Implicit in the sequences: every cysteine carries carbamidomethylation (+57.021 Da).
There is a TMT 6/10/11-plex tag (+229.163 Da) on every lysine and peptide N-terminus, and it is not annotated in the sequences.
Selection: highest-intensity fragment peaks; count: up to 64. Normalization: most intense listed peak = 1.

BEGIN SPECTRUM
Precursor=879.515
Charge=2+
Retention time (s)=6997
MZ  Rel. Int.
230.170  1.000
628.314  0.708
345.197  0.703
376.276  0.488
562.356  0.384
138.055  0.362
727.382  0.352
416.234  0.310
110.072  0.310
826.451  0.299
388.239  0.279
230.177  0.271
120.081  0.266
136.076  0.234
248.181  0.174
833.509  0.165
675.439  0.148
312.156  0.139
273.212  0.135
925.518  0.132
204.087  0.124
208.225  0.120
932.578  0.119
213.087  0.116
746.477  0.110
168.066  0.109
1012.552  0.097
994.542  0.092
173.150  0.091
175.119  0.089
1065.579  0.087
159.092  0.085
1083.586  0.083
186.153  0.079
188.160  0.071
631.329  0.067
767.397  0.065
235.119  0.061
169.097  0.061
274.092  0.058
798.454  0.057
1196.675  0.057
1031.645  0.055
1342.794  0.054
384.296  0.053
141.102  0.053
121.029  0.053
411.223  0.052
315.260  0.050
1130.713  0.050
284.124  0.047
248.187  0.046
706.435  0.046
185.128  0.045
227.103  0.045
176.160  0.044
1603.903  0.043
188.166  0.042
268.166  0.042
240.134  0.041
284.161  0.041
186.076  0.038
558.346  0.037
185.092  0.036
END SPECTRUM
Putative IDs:
1. DAPDVVVSAIWK (confident)
Mods: only the fixed ones
Elemental formula: C76[13C]8H134N16[15N]2O22
Bonds covered: 10 of 11
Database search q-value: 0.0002
Source protein: Telomere-associated protein RIF1 (RIF1, Q5UIP0)
Protein positions: 492-503
Taxon: Homo sapiens
What each peak is:
| m/z | ion |
|---|---|
| 230.170 | tag ion |
| 628.314 | b4 |
| 345.197 | b1 |
| 376.276 | y1 |
| 562.356 | y2 |
| 727.382 | b5 |
| 416.234 | b2 |
| 826.451 | b6 |
| 388.239 | a2 |
| 833.509 | y5 |
| 675.439 | y3 |
| 312.156 | PDV internal |
| 925.518 | b7 |
| 932.578 | y6 |
| 213.087 | PD internal |
| 746.477 | y4 |
| 1012.552 | b8 |
| 994.542 | b8-H2O |
| 1065.579 | b9-H2O |
| 159.092 | imm(W) |
| 1083.586 | b9 |
| 169.097 | AP internal |
| 798.454 | a6 |
| 1196.675 | b10 |
| 1031.645 | y7 |
| 1342.794 | y10 |
| 141.102 | AP-CO internal |
| 411.223 | PDVV internal |
| 1130.713 | y8 |
| 284.124 | APD internal |
| 185.128 | AI internal |
| 185.092 | PD-CO internal |

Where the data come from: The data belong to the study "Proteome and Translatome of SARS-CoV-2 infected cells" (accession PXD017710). The biological source of the sample is Homo sapiens. Conditions of this sample: run type: fraction series; material: cells; fraction: 5. The digesting enzyme was trypsin. Precursors were fragmented using HCD; instrument: Q Exactive HF.